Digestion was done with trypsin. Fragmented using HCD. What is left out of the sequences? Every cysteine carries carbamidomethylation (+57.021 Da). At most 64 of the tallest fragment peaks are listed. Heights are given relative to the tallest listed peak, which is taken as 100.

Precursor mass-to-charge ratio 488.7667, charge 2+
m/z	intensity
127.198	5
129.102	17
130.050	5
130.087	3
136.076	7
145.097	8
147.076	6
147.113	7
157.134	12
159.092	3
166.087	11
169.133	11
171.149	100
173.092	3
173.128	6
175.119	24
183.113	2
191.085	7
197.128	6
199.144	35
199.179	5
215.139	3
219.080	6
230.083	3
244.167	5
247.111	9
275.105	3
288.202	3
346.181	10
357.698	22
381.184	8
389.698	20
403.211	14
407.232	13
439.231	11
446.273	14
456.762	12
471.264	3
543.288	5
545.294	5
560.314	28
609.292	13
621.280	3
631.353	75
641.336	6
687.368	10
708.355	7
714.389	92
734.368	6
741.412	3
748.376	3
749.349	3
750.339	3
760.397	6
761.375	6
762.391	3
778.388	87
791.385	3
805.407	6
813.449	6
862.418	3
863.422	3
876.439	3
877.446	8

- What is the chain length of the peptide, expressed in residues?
  It contains 9 residues.

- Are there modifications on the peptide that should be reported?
  Yes: oxidation on M3.

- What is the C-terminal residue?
  Arginine (R).

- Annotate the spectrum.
  171.149 -> a2; 175.119 -> y1; 191.085 -> internal M(ox)A-CO; 199.144 -> b2; 219.080 -> internal M(ox)A; 247.111 -> internal VM(ox); 288.202 -> y2; 346.181 -> b3; 357.698 -> y7-CH4SO++; 381.184 -> y7-NH3++; 389.698 -> y7++; 407.232 -> y8-CH4SO++; 439.231 -> y8++; 446.273 -> y4; 543.288 -> y5-NH3; 560.314 -> y5; 631.353 -> y6; 714.389 -> y7-CH4SO; 778.388 -> y7

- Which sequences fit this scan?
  {"VVM(ox)ANSAIR": 0.99}

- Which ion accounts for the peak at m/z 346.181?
  m/z 346.181 is b3: the first 3 residues (VVM), charge 1+.

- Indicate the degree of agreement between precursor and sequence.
  The mass error is +1.7 ppm, as the calculated m/z is 488.7659.

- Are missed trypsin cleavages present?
  None were missed.